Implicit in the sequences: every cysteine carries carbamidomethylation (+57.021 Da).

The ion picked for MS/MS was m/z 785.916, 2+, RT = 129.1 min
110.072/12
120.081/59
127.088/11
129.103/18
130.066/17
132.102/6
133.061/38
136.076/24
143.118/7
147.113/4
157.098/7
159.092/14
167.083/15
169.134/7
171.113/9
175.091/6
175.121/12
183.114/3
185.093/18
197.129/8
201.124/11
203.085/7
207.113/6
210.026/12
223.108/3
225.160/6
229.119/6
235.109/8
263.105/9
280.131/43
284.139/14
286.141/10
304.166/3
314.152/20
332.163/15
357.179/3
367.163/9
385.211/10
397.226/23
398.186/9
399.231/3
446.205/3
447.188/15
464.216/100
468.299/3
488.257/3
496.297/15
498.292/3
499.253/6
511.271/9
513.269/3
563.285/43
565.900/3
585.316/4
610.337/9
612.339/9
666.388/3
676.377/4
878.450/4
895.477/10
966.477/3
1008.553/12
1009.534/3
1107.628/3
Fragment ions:
* 133.061 = y1+ +N
* 280.131 = y2+ +F
* 367.163 = y3+ +S
* 464.216 = y4+ +P
* 563.285 = y5+ +V
* 676.377 = y6+ +I
* 171.113 = b2+ +IG
* 399.231 = b4+ +ID
* 498.292 = b5+ +V
* 612.339 = b6+ +N
* 895.477 = b8+ +PW
* 1008.553 = b9+ +I
* 1107.628 = b10+ +V
* 263.105 = y2-NH3+
* 446.205 = y4-H2O+
* 447.188 = y4-NH3+
* 878.450 = b8-NH3+
* 143.118 = a2+
* 157.098 = internal-PS-CO
* 167.083 = internal-PS-H2O
* 169.134 = internal-VP-CO
* 185.093 = internal-PS
* 197.129 = internal-VP
* 201.124 = internal-ID-CO
* 207.113 = internal-SF-CO
* 229.119 = internal-ID
* 235.109 = internal-SF
* 284.139 = internal-PW
* 286.141 = internal-GID
* 314.152 = internal-PSF-H2O
* 332.163 = internal-PSF
* 385.211 = internal-GIDV
* 397.226 = internal-PWI
* 398.186 = internal-NPW
* 496.297 = internal-PWIV
* 511.271 = internal-NPWI
* 120.081 = imm(F)
* 159.092 = imm(W)
Plausible peptides:
#1 IGIDVNPWIVPSFN: fair, 75%
#2 VGIDINPWIVPSFN: speculative, 15%
Different peptides fit this precursor.
Precursor neutral mass: 1569.817 Da

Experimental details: Proteolysis was carried out with trypsin. Which instrument? Q Exactive.